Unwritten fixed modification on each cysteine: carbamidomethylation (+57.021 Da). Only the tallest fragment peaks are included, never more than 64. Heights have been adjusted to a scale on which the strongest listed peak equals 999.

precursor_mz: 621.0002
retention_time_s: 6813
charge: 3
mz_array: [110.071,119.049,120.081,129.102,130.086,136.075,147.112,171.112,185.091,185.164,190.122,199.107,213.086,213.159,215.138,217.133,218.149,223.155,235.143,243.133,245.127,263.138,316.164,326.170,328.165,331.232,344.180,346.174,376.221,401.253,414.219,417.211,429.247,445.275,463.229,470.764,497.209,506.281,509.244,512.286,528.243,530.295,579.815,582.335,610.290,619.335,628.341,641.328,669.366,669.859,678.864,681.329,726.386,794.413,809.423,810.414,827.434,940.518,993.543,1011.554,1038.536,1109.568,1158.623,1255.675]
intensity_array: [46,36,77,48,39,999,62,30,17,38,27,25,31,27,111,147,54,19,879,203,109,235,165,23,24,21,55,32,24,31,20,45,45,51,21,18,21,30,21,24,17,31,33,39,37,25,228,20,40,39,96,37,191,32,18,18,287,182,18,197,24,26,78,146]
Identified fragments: 147.112 (y1+ +K); 218.149 (y2+ +A); 331.232 (y3+ +L); 445.275 (y4+ +N); 582.335 (y5+ +H); 669.366 (y6+ +S); 726.386 (y7+ +G); 827.434 (y8+ +T); 414.219 (y8++); 940.518 (y9+ +L); 470.764 (y9++); 1011.554 (y10+ +A); 506.281 (y10++); 1158.623 (y11+ +F); 579.815 (y11++); 1255.675 (y12+ +P); 628.341 (y12++); 678.864 (y13++ +T); 263.138 (b2+ +YV); 376.221 (b3+ +L); 129.102 (y1-H2O+); 130.086 (y1-NH3+); 809.423 (y8-H2O+); 810.414 (y8-NH3+); 993.543 (y10-H2O+); 619.335 (y12-H2O++); 669.859 (y13-H2O++); 245.127 (b2-H2O+); 235.143 (a2+); 171.112 (internal-TP-CO); 185.164 (internal-VL-CO); 199.107 (internal-TP); 213.159 (internal-VL); 215.138 (internal-LT); 243.133 (internal-LE); 316.164 (internal-PFA); 326.170 (internal-LET-H2O); 328.165 (internal-TPF-H2O); 344.180 (internal-LET); 346.174 (internal-TPF); 417.211 (internal-TPFA); 429.247 (internal-PFAL); 530.295 (internal-PFALT); 110.071 (imm. H); 120.081 (imm. F); 136.075 (imm. Y)
Leading candidate: YVLETPFALTGSHNLAK
Match confidence: 99%
Mods: none | Monoisotopic mass: 1859.9781 Da | Error: +0.3 ppm | Intensity explained: 90% | Protein: PsbP domain-containing protein 6, chloroplastic (PPD6, Q9LXX5) | Location: 210-226 | Precursor neutral mass: 1859.979 Da

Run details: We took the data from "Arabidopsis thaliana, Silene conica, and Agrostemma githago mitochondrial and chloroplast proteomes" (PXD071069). Sample conditions: organism: Arabidopsis thaliana; strain: Col-0; material: purified chloroplasts from rosette leaves; time: about 9 weeks after sowing; medium: potting mix, short day (10 h light); extract: PreOmics iST lysis, S-trap tryptic digest. Proteolytic enzyme: trypsin. The peptide ions were fragmented by HCD; the mass spectrometer was Q Exactive HF.